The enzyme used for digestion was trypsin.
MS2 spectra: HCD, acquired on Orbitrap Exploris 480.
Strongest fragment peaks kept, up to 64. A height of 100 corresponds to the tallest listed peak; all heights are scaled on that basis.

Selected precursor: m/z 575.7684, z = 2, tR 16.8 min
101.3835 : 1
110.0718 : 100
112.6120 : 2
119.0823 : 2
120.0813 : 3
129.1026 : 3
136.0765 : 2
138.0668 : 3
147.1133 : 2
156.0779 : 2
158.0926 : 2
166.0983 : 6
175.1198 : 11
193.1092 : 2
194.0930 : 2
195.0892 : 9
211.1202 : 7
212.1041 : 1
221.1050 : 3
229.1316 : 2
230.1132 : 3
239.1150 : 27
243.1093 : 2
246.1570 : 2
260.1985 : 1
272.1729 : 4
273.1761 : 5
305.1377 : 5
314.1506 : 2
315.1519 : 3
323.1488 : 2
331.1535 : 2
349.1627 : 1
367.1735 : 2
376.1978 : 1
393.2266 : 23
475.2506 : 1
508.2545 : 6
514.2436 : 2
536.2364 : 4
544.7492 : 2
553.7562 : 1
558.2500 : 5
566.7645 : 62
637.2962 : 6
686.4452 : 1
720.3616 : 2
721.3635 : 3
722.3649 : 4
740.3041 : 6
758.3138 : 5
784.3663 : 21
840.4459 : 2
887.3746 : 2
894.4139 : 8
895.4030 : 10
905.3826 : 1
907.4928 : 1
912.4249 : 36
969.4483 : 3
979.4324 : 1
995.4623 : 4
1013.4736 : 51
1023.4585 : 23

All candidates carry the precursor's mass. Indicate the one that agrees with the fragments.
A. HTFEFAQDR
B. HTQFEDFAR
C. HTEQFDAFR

Best fit: B
Ion matches (b and y): 5 for A, 13 for B and 7 for C.

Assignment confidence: confident, 99%
Assignments: {"110.07": "H immonium", "566.76": "precursor-H2O++", "1013.47": "y8+", "912.42": "y7+", "239.12": "b2+", "393.23": "y3+", "784.37": "y6+", "175.12": "y1+", "895.40": "y7-NH3+", "894.41": "y7-H2O+", "211.12": "a2+", "508.25": "y4+", "637.30": "y5+", "740.30": "b6-H2O+", "758.31": "b6+", "995.46": "y8-H2O+", "221.11": "b2-H2O+", "120.08": "F immonium", "230.11": "internal-TQ", "158.09": "y1-NH3+", "229.13": "y2-NH3+", "514.24": "b4+", "246.16": "y2+", "887.37": "b7-H2O+", "367.17": "b3+", "349.16": "b3-H2O+", "905.38": "b7+", "376.20": "y3-NH3+", "212.10": "internal-TQ-H2O"}